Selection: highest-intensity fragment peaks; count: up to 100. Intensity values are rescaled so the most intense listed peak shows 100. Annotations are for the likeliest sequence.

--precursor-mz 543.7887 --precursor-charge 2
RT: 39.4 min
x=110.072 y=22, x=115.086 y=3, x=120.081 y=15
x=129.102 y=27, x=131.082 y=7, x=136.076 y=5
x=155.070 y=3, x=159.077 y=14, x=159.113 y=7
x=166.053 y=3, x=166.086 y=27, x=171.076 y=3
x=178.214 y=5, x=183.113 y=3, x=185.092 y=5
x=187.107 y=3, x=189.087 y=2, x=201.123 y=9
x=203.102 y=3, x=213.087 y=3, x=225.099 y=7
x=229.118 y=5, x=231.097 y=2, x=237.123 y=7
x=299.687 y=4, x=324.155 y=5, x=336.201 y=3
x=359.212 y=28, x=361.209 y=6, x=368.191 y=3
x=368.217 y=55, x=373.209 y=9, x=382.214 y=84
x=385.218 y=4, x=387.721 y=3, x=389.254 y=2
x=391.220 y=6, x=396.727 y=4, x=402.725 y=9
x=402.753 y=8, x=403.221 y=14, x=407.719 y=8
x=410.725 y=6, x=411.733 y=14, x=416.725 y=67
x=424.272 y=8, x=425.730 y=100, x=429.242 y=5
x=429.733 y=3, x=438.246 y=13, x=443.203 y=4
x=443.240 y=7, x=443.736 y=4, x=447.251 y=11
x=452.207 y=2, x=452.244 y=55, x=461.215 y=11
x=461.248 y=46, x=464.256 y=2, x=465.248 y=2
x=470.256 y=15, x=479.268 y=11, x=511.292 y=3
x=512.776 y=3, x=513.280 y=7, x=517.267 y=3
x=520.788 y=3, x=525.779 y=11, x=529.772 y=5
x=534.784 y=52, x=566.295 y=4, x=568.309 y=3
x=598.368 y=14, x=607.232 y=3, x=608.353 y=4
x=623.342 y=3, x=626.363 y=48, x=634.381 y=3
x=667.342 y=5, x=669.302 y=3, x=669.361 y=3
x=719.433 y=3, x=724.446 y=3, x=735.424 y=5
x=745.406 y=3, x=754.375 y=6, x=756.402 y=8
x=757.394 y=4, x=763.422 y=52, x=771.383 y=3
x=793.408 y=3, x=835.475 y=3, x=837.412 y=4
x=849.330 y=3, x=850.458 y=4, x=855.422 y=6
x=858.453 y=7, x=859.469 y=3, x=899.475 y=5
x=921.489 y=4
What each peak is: {"y1 +F": 166.086, "y2 +A": 237.123, "y3 +S": 324.155, "y4 +H": 461.215, "y7 +RQL": 858.453, "y7²⁺": 429.733, "y8²⁺ +V": 479.268, "b2 +EV": 229.118, "b3 +R": 385.218, "b4 +Q": 513.280, "b5 +L": 626.363, "b6 +H": 763.422, "b6²⁺": 382.214, "b7 +S": 850.458, "b7²⁺": 425.730, "b8 +A": 921.489, "b8²⁺": 461.248, "y4-H2O": 443.203, "b3-NH3": 368.191, "b5-H2O": 608.353, "b6-H2O": 745.406, "b6-H2O²⁺": 373.209, "b7-H2O²⁺": 416.725, "b8-H2O²⁺": 452.244, "a2": 201.123, "a5": 598.368, "a6": 735.424, "precursor-H2O²⁺": 534.784, "int. SA-CO": 131.082, "int. SA": 159.077, "int. HS": 225.099, "Imm-H": 110.072, "Imm-F": 120.081}
Potential peptides:
1. EVRQLHSAF (confidence 99%)
PTMs: none
Calculated mass: 1085.5618 Da
Error: +1.0 ppm
Share of listed intensity explained: 63%
Bond coverage: 8 of 8
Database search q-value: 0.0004
Protein's organism: Homo sapiens
Measured neutral mass: 1085.563 Da

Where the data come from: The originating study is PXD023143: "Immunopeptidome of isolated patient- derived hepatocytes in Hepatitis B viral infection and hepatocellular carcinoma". Material from Homo sapiens was analysed. Sample details: extract: HLA-I bound peptides (immunoprecipitation). Digestion protocol: none (no protease). Recorded with HCD fragmentation (instrument: Orbitrap Fusion Lumos).